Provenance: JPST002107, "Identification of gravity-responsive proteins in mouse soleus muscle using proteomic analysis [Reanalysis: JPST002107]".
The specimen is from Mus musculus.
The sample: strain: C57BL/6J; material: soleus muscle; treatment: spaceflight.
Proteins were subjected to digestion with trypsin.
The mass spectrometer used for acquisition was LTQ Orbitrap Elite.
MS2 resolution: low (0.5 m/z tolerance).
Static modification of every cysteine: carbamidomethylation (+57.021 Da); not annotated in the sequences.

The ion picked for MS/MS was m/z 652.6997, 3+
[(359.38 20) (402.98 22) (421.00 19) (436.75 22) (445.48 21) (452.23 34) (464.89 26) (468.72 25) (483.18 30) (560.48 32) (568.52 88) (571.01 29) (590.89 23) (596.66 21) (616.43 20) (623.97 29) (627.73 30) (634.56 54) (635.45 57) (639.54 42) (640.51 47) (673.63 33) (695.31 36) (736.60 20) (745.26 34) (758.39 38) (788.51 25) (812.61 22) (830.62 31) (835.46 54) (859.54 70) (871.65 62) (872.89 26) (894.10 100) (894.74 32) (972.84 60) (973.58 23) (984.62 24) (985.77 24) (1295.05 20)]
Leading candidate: none found
Measured neutral mass: 1955.077 Da